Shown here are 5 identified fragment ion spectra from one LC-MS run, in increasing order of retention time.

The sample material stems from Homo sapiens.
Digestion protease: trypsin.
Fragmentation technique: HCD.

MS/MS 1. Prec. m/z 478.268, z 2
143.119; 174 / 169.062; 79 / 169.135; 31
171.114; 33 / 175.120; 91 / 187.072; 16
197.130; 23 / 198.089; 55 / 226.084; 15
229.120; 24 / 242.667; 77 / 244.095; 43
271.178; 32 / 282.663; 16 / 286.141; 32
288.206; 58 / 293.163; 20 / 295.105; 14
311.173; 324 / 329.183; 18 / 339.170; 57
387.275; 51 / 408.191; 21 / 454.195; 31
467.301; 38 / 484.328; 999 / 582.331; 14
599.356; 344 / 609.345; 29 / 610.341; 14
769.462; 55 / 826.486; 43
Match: EGGIDPVLR
Chance of being right: 99%
Modifications: none | Chemical formula: C41H70N12O14 | Intensity explained: 82% | Species: Homo sapiens | Order not fixed by the main ion series: none
Fragment matches: 143.12: GI-CO internal; 169.06: b2-H2O+; 169.14: PV-CO internal; 171.11: GI internal; 175.12: y1+; 187.07: b2+; 197.13: PV internal; 226.08: b3-H2O+; 229.12: ID internal; 242.67: y4++; 244.10: b3+; 271.18: y2-NH3+; 286.14: GID internal; 288.21: y2+; 339.17: b4-H2O+; 387.28: y3+; 454.20: b5-H2O+; 467.30: y4-NH3+; 484.33: y4+; 582.33: y5-NH3+; 599.36: y5+; 769.46: y7+; 826.49: y8+

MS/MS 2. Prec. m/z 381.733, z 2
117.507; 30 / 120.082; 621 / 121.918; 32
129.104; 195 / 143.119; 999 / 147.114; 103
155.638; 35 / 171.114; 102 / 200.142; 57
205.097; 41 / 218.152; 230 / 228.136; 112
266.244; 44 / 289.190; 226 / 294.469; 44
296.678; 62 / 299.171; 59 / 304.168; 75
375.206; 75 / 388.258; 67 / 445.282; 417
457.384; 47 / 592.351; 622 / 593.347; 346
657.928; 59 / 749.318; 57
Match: GLFGVAAK
Chance of being right: 99%
Modifications: none | Chemical formula: C36H59N9O9 | Intensity explained: 84% | Species: Homo sapiens | Order not fixed by the main ion series: G1-L2
Fragment matches: 120.08: immonium F; 129.10: y1-H2O+; 143.12: a2+; 147.11: y1+; 171.11: b2+; 200.14: y2-H2O+; 205.10: FG internal; 218.15: y2+; 228.14: GVA internal; 289.19: y3+; 296.68: y6++; 304.17: FGV internal; 375.21: b4+; 388.26: y4+; 445.28: y5+; 592.35: y6+

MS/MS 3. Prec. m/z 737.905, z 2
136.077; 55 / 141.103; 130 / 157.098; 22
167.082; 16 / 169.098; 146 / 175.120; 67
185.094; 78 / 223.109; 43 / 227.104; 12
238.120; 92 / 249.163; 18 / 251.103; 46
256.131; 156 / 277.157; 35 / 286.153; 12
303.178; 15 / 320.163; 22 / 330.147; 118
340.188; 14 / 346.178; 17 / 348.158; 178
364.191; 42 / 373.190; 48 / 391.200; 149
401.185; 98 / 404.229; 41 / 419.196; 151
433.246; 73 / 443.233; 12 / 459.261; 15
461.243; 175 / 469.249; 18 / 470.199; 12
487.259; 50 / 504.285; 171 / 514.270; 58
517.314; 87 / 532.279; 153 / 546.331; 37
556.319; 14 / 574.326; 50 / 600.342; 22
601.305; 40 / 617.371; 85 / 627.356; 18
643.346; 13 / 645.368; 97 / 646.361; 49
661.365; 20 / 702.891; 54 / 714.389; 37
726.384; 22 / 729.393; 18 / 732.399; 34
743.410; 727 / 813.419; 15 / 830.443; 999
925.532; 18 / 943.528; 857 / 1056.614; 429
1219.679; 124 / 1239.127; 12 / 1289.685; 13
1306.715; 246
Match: APSYLLSPELTQR
Chance of being right: 99%
Modifications: none | Chemical formula: C66H107N17O21 | Intensity explained: 93% | Species: Homo sapiens | Order not fixed by the main ion series: A1-P2
Fragment matches: 136.08: immonium Y; 141.10: a2+; 157.10: PS-CO internal; 167.08: PS-H2O internal; 169.10: b2+; 175.12: y1+; 185.09: PS internal; 223.11: SY-CO internal; 227.10: PE internal; 238.12: b3-H2O+; 249.16: YL-CO internal; 251.10: SY internal; 256.13: b3+; 277.16: YL internal; 286.15: y2-NH3+; 303.18: y2+; 330.15: PSY-H2O internal; 340.19: PEL internal; 346.18: SYL-H2O internal; 348.16: PSY internal; 364.19: SYL internal; 391.20: a4+; 401.19: b4-H2O+; 404.23: y3+; 419.20: b4+; 461.24: PSYL internal; 504.29: a5+; 514.27: b5-H2O+; 517.31: y4+; 532.28: b5+; 574.33: PSYLL internal; 617.37: a6+; 627.36: b6-H2O+; 645.37: b6+; 646.36: y5+; 661.37: PSYLLS internal; 714.39: b7-H2O+; 726.38: y6-NH3+; 729.39: parent-NH3++; 732.40: b7+; 743.41: y6+; 813.42: y7-NH3+; 830.44: y7+; 943.53: y8+; 1056.61: y9+; 1219.68: y10+; 1289.69: y11-NH3+; 1306.72: y11+

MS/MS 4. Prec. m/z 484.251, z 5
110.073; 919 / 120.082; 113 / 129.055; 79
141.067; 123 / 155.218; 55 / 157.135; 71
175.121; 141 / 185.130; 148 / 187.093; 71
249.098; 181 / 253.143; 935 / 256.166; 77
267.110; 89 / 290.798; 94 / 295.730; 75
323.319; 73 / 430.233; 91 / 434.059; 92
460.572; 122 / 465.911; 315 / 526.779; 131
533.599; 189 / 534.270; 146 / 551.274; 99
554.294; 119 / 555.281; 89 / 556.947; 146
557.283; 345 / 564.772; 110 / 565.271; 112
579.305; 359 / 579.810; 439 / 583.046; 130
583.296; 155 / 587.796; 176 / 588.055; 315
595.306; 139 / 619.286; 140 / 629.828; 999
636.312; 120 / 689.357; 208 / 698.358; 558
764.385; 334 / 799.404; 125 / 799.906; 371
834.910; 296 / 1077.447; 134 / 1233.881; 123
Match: ANEHLALAAMHTLWFREHNR
Chance of being right: 90%
Modifications: none | Chemical formula: C107H161N35O28S | Intensity explained: 53% | Species: Homo sapiens | Order not fixed by the main ion series: A1-L5, A9-M10, L13-N19
Fragment matches: 110.07: immonium H; 120.08: immonium F; 157.14: LA-CO internal; 175.12: y1+; 185.13: LA internal; 249.10: EH-H2O internal; 256.17: ALA internal; 267.11: EH internal; 465.91: y10+++; 556.95: y13+++; 565.27: b5+; 579.31: y8++; 579.81: y8++ 13C; 619.29: b6-NH3+; 629.83: y9++; 636.31: b6+; 689.36: y10-H2O++; 698.36: y10++; 799.40: y12++; 834.91: y13++

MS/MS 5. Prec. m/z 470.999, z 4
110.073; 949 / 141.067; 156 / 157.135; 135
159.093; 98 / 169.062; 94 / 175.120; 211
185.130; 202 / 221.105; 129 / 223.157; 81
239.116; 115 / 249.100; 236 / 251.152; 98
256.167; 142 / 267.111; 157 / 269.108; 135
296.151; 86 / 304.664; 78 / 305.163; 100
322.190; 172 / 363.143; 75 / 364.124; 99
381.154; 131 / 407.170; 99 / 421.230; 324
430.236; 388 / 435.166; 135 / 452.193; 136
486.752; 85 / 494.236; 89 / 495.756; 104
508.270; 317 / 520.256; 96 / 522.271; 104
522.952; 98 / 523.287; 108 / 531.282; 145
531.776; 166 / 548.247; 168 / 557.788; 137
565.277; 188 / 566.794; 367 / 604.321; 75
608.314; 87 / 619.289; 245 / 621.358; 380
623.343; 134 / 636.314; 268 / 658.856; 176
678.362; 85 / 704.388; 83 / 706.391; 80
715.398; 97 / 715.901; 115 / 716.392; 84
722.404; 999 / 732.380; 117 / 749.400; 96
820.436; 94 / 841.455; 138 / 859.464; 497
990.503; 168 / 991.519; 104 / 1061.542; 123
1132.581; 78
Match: ANEHLALAAMHTLWFR
Chance of being right: 99%
Modifications: none | Chemical formula: C86H129N25O21S | Intensity explained: 87% | Species: Homo sapiens | Order not fixed by the main ion series: A1-E3
Fragment matches: 110.07: immonium H; 157.14: LA-CO internal; 159.09: immonium W; 169.06: b2-NH3+; 175.12: y1+; 185.13: LA internal; 221.11: HT-H2O internal; 223.16: HL-CO internal; 239.12: HT internal; 249.10: EH-H2O internal; 251.15: HL internal; 256.17: ALA internal; 267.11: EH internal; 269.11: MH internal; 305.16: y2-NH3+; 322.19: y2+; 363.14: NEH-H2O internal; 381.15: NEH internal; 421.23: y6-H2O++; 430.24: y6++; 435.17: b4-NH3+; 452.19: b4+; 486.75: y7-H2O++; 495.76: y7++; 508.27: y3+; 522.27: y8-H2O++; 522.95: y13+++; 523.29: y13+++ 13C; 548.25: b5-NH3+; 557.79: y9-H2O++; 565.28: b5+; 566.79: y9++; 619.29: b6-NH3+; 621.36: y4+; 623.34: y10++; 636.31: b6+; 658.86: y11++; 704.39: y5-H2O+; 706.39: y12-H2O++; 715.40: y12++; 715.90: y12++ 13C; 722.40: y5+; 732.38: b7-NH3+; 749.40: b7+; 820.44: b8+; 841.46: y6-H2O+; 859.46: y6+; 990.50: y7+; 1061.54: y8+; 1132.58: y9+